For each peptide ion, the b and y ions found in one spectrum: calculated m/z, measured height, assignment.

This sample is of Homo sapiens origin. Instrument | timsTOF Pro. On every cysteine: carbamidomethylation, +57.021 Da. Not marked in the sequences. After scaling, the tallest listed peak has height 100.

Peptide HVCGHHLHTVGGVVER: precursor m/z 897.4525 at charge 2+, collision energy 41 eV
(591.2456, 13) [b5+] (616.3413, 100) [y6+] (715.4097, 50) [y7+] (841.3886, 52) [b7+] (953.5163, 40) [y9+] (1203.6593, 39) [y11+]

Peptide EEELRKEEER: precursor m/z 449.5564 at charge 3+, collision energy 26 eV
(304.1616, 52) [y2+] (423.7250, 55) [y6++] (433.2041, 17) [y3+] (480.2671, 70) [y7++] (544.7884, 100) [y8++] (562.2467, 55) [y4+] (609.3097, 69) [y9++] (657.3203, 69) [b5+] (785.4152, 31) [b6+]

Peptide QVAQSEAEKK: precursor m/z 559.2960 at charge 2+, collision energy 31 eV
(228.1343, 34) [b2+] (275.2078, 6) [y2+] (299.1714, 58) [b3+] (404.2504, 15) [y3+] (475.2875, 31) [y4+] (604.3301, 16) [y5+] (691.3621, 100) [y6+] (714.3417, 22) [b7+] (819.4207, 44) [y7+] (890.4578, 35) [y8+]

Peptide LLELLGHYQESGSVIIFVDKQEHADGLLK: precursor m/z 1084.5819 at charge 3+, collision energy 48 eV
(356.2180, 40) [b3+] (430.3024, 27) [y4+] (470.2686, 85) [b8++] (582.3861, 47) [b5+] (616.3665, 69) [y6+] (676.8621, 72) [y12++] (714.3619, 100) [b13++] (956.5306, 40) [y17++] (1010.5266, 61) [y9+] (1335.6797, 28) [y24++]

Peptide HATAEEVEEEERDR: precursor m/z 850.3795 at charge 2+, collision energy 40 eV
(209.1033, 16) [b2+] (290.1459, 39) [y2+] (310.1510, 51) [b3+] (381.1881, 8) [b4+] (446.2470, 39) [y3+] (510.2307, 43) [b5+] (575.2896, 52) [y4+] (639.2733, 100) [b6+] (704.3322, 16) [y5+] (738.3417, 40) [b7+]
(833.3748, 20) [y6+] (867.3843, 18) [b8+] (996.4269, 38) [b9+] (1061.4858, 9) [y8+] (1254.5121, 22) [b11+]

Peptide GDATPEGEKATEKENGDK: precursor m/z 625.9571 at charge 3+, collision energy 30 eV
(562.2467, 62) [y5+] (653.3177, 57) [y12++] (690.3417, 14) [y6+] (766.3654, 100) [y14++] (816.8892, 31) [y15++] (819.3843, 55) [y7+] (852.4078, 31) [y16++] (1119.5641, 27) [y10+]

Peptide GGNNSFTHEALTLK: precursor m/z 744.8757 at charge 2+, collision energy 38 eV
(229.0931, 35) [b3+] (260.1969, 33) [y2+] (343.1360, 19) [b4+] (361.2445, 100) [y3+] (430.1681, 27) [b5+] (474.3286, 47) [y4+] (545.3657, 31) [y5+] (577.2365, 16) [b6+] (674.4083, 52) [y6+] (678.2842, 6) [b7+]
(811.4672, 39) [y7+] (815.3431, 35) [b8+] (912.5149, 6) [y8+] (944.3857, 19) [b9+] (1015.4228, 24) [b10+] (1059.5834, 40) [y9+] (1128.5068, 20) [b11+] (1146.6154, 35) [y10+] (1229.5546, 24) [b12+] (1342.6385, 36) [b13+]

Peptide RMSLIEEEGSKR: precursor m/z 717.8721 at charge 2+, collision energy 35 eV
(303.2139, 31) [y2+] (447.2674, 17) [y4+] (576.3100, 49) [y5+] (601.3490, 9) [b5+] (705.3526, 100) [y6+] (730.3916, 17) [b6+] (859.4342, 30) [b7+] (947.4792, 25) [y8+] (988.4768, 18) [b8+] (1132.5303, 24) [b10+]
(1260.6252, 22) [b11+] (1278.6359, 46) [y11+]

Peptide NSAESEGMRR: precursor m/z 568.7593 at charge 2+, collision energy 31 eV
(273.1194, 50) [b3+] (462.2606, 100) [y3+] (519.2820, 73) [y4+] (648.3246, 41) [y5+] (735.3566, 31) [y6+] (864.3992, 61) [y7+] (935.4363, 70) [y8+] (962.3996, 12) [b9+] (1022.4684, 11) [y9+]

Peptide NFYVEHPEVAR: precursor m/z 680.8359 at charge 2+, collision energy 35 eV
(246.1561, 5) [y2+] (262.1186, 25) [b2+] (345.2245, 18) [y3+] (425.1819, 61) [b3+] (474.2671, 27) [y4+] (524.2504, 31) [b4+] (571.3198, 100) [y5+] (653.2930, 23) [b5+] (708.3787, 27) [y6+] (790.3519, 12) [b6+]
(837.4213, 53) [y7+] (887.4046, 16) [b7+] (936.4897, 43) [y8+] (1099.5531, 31) [y9+]

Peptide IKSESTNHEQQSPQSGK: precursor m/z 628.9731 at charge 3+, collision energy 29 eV
(449.2249, 44) [b8++] (458.2609, 38) [b4+] (494.7383, 32) [y9++] (516.2776, 58) [y5+] (563.2678, 81) [y10++] (603.3097, 85) [y6+] (731.3682, 66) [y7+] (778.8504, 29) [y14++] (822.3665, 100) [y15++] (859.4268, 58) [y8+]
(886.4139, 54) [y16++]

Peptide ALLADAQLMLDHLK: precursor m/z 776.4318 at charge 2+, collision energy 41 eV
(260.1969, 44) [y2+] (298.2125, 100) [b3+] (369.2496, 30) [b4+] (397.2558, 56) [y3+] (484.2766, 22) [b5+] (512.2827, 84) [y4+] (555.3137, 41) [b6+] (625.3668, 78) [y5+] (683.3723, 6) [b7+] (756.4073, 64) [y6+]
(796.4564, 38) [b8+] (869.4913, 33) [y7+] (927.4968, 28) [b9+] (997.5499, 51) [y8+] (1068.5870, 47) [y9+] (1155.6078, 17) [b11+] (1183.6140, 17) [y10+] (1254.6511, 54) [y11+] (1367.7351, 13) [y12+]

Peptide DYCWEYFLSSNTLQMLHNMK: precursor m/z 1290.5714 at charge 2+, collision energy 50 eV
(392.1962, 45) [y3+] (439.1282, 61) [b3+] (529.2551, 55) [y4+] (625.2075, 42) [b4+] (642.3392, 23) [y5+] (754.2501, 61) [b5+] (773.3797, 41) [y6+] (901.4382, 17) [y7+] (917.3134, 36) [b6+] (1014.5223, 36) [y8+]
(1064.3818, 100) [b7+] (1316.6449, 62) [y11+] (1403.6770, 15) [y12+]

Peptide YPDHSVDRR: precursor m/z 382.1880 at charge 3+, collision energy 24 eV
(261.1234, 25) [b2+] (273.1613, 6) [y4++] (331.2201, 32) [y2+] (350.1585, 24) [b6++] (385.2068, 100) [y6++] (407.6719, 39) [b7++] (442.7203, 67) [y7++] (485.7225, 30) [b8++] (491.2467, 59) [y8++] (545.3154, 17) [y4+]
(632.3475, 19) [y5+]